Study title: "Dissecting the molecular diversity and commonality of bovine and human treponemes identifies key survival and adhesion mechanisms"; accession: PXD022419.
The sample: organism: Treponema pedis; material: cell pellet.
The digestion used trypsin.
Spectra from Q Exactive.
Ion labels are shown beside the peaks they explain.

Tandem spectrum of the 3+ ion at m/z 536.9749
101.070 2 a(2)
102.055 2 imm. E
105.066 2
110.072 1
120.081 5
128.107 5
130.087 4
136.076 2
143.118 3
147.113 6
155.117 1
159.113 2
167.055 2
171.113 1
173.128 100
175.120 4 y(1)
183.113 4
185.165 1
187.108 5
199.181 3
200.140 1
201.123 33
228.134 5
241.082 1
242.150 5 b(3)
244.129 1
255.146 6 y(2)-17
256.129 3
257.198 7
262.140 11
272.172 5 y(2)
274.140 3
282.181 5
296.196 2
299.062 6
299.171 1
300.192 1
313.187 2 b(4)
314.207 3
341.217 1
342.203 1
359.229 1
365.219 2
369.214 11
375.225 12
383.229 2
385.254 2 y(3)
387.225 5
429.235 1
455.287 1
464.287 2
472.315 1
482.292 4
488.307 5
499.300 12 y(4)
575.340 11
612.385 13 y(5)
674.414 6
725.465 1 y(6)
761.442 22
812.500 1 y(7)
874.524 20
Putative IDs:
1. AGIAVQEGASIINLPR (0.90)
Mods: none
Molecular formula: C70H121N21O22
Calculated monoisotopic mass: 1607.8995 Da
Precursor error: +2.1 ppm
Explained intensity: 14%
Source protein: Phosphatidylglycerol--prolipoprotein diacylglyceryl transferase (lgt, S6A7T4)
Measured neutral mass: 1607.903 Da
Further peaks fit a co-eluting peptide: SILSVSLLDK [z=2] - 147.11 = y(1), 201.12 = b(2), 262.14 = y(2), 314.21 = b(3), 375.23 = y(3), 488.31 = y(4), 575.34 = y(5), 761.44 = y(7), 874.52 = y(8)